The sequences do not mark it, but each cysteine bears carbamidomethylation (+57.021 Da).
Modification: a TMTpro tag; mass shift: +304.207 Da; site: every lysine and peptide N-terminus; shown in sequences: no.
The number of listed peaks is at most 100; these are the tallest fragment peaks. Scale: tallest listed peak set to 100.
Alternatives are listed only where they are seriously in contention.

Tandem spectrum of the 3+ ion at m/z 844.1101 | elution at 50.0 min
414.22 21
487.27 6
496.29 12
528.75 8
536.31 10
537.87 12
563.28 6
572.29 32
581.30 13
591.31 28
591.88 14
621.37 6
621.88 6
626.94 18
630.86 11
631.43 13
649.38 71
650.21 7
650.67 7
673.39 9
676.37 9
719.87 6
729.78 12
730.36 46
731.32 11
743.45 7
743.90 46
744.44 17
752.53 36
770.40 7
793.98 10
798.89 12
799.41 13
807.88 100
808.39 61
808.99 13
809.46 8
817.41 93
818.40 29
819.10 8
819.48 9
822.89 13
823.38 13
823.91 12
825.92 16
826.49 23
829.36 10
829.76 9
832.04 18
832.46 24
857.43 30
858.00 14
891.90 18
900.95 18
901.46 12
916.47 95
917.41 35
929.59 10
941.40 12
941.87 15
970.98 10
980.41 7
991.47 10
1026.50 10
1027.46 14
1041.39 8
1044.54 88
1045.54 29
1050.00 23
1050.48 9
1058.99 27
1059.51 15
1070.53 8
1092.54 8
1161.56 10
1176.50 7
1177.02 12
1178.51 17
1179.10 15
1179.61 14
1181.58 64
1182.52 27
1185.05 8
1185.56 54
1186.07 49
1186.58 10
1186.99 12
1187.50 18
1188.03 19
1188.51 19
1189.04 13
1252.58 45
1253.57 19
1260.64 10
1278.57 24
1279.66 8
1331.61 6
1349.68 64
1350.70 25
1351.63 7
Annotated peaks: {"414.22": "y4", "572.29": "y6 +GT", "673.39": "y7 +T", "730.36": "y8 +G", "817.41": "y9 +S", "916.47": "y10 +V", "1044.54": "y11 +Q", "1181.58": "y12 +H", "591.31": "y12(2+)", "1252.58": "y13 +A", "626.94": "y13(2+)", "676.37": "y14(2+) +V", "719.87": "y15(2+) +S", "770.40": "y16(2+) +T", "941.40": "y20(2+)", "1070.53": "y23(2+) +GSL", "536.31": "b3 +SGS", "649.38": "b4 +L", "991.47": "b8", "1092.54": "b9 +T", "1278.57": "b11 +SV", "1349.68": "b12 +A", "743.90": "b13(2+) +H", "807.88": "b14(2+) +Q", "857.43": "b15(2+) +V", "900.95": "b16(2+) +S", "929.59": "b17(2+) +G", "1058.99": "b20(2+) +TGT", "1178.51": "b23(2+) +PAA", "1026.50": "y11-18", "1027.46": "y11-17", "1161.56": "b10-18", "1260.64": "b11-18", "1331.61": "b12-18", "621.37": "a4", "650.21": "b4+i", "731.32": "y8+i", "818.40": "y9+i", "917.41": "y10+i", "1045.54": "y11+i", "1182.52": "y12+i", "1253.57": "y13+i", "1279.66": "b11+i", "1350.70": "b12+i"}
Peptide candidates:
1) SGSLPSGTTSVAHQVSGTGTPAAR (confidence 99%)
Calculated mass: 2529.3108 Da; Error: -0.9 ppm; Intensity explained: 60%; Bond coverage: 16 of 23; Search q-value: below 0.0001; Source protein: Uncharacterized protein (KY5_0716, A0A291Q2N8); Residues: 373-396; Species: Streptomyces formicae; Observed mass: 2529.308 Da

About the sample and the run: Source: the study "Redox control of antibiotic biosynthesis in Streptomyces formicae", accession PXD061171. The material is from Streptomyces formicae. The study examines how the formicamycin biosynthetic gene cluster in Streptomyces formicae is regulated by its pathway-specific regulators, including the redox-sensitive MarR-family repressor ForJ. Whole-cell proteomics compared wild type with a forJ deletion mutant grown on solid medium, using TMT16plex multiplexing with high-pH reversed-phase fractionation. Experimental condition: material: whole-cell biomass; medium: SFM agar; time: 5 days growth. Protease used: trypsin. Instrument: Orbitrap Eclipse (fragmentation by CID). Fragments were measured at unit resolution, so match them within 0.5 m/z.